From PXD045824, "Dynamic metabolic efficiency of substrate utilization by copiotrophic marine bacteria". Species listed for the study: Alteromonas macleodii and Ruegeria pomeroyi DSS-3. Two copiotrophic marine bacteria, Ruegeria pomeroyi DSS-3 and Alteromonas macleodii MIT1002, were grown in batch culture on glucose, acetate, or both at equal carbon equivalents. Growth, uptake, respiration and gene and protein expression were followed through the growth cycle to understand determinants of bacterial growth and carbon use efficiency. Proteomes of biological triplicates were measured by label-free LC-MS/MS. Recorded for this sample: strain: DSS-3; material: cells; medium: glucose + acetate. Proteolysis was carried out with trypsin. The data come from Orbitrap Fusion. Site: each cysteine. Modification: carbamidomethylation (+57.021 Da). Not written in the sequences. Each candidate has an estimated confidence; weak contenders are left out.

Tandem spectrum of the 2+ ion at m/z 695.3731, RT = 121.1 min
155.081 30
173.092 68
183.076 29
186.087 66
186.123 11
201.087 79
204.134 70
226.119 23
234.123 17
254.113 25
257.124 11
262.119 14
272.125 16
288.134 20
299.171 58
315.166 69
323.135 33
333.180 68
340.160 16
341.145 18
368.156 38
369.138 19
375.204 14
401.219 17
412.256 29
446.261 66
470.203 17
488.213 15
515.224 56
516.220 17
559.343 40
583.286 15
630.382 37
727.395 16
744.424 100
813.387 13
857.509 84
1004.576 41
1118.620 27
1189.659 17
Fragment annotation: y2 at 204.13, y3 at 333.18, y4 at 446.26, y5 at 559.34, y6 at 630.38, y7 at 744.42, y8 at 857.51, y9 at 1004.58, y10 at 1118.62, y11 at 1189.66, b2 at 201.09, b3 at 272.13, y2-H2O at 186.12, y3-H2O at 315.17, y7-NH3 at 727.40, b2-H2O at 183.08, b3-H2O at 254.11, b4-H2O at 368.16, b4-NH3 at 369.14, b5-H2O at 515.22, b8-H2O at 813.39, a2 at 173.09, int AN at 186.09, int NF-CO at 234.12, int AAN at 257.12, int NF at 262.12, int LNA at 299.17, int NFL at 375.20, int LNAL at 412.26
Putative IDs:
1. EAANFLNALIEGK (prob. 0.99)
Mods: none
Calculated mass: 1388.7300 Da
Share of listed intensity explained: 85%
From protein: Heat-inducible transcription repressor HrcA (hrcA, Q5LWF5)
Location: 184-196
Protein's organism: Ruegeria pomeroyi
Neutral mass: 1388.732 Da
Stretches of unproven order: E1-A2, G12-K13